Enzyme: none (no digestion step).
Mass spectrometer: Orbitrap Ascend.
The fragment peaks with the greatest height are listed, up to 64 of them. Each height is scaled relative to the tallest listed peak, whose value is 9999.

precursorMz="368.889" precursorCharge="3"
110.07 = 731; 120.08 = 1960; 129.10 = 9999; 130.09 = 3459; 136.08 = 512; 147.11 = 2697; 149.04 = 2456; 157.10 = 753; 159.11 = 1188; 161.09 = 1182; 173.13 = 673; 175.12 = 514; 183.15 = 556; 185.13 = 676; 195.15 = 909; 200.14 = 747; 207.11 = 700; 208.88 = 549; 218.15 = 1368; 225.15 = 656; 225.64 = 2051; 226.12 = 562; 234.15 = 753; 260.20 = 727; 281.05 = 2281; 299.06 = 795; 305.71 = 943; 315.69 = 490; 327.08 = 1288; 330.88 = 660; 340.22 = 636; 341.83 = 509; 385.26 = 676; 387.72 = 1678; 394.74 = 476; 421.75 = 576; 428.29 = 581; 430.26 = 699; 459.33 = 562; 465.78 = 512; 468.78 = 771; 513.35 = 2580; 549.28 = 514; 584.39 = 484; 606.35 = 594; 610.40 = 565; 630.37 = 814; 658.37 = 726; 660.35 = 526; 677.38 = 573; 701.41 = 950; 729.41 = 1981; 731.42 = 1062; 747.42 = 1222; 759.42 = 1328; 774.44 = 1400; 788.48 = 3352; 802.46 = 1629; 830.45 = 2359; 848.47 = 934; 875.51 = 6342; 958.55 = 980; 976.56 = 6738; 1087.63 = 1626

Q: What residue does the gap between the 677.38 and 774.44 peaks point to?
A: The gap equals 97.06 and corresponds to proline (P), which has a residue mass of 97.05.

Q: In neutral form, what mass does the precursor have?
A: Applying (m/z − 1.00728) × 3 yields 1103.645 Da.

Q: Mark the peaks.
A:
m/z 120.08: F immonium
m/z 129.10: y1-H2O
m/z 130.09: y1-NH3
m/z 147.11: y1
m/z 200.14: y2-H2O
m/z 218.15: y2
m/z 387.72: b7^2
m/z 394.74: y7^2
m/z 428.29: y4
m/z 584.39: y5
m/z 660.35: b6-NH3
m/z 677.38: b6
m/z 774.44: b7
m/z 788.48: y7
m/z 875.51: y8
m/z 958.55: b9
m/z 976.56: y9

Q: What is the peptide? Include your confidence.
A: KTSGFRPIAK, almost certain

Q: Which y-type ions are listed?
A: y1, y2, y4, y5, y7, y8 and y9.